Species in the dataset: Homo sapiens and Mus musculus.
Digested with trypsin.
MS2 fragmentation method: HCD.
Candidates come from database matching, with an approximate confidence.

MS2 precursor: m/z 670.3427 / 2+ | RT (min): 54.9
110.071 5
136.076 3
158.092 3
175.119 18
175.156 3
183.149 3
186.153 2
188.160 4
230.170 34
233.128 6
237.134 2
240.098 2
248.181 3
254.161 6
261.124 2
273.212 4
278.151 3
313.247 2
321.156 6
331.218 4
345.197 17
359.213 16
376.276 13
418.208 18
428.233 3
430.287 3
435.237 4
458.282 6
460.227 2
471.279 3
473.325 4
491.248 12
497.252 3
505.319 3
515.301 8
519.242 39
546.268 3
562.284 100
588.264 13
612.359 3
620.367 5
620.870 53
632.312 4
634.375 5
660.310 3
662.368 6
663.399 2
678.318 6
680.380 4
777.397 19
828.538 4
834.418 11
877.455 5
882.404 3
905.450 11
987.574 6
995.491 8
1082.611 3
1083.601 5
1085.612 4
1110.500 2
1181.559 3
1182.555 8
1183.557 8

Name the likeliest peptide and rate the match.
[TMT6plex]-DLGFN[Deamidated]GAPYR
Est. probability: 0.99
Other possibilities: none found

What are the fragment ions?
230.17 [intact tag], 777.40 [b5+], 175.12 [y1+], 418.21 [y3-NH3+], 345.20 [b1+], 905.45 [b7+], 834.42 [b6+], 995.49 [y9+], 515.30 [b3+], 662.37 [b4+], 678.32 [y6+], 458.28 [b2+], 321.16 [y2-NH3+], 877.46 [a7+], 634.38 [a4+], 435.24 [y3+], 430.29 [a2+], 136.08 [imm. Y], 546.27 [y5-NH3+], 158.09 [y1-NH3+], 882.40 [y8+]

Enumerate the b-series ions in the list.
b1, b2, b3, b4, b5, b6 and b7.

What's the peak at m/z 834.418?
That's b6+ at m/z 834.418, in other words the first 6 residues (DLGFNG), charge 1+.

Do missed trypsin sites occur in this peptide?
No missed sites.

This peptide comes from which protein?
FACT complex subunit SPT16 (SUPT16H, Q9Y5B9, Homo sapiens), residues 803 to 812 (shared; other genes: 2).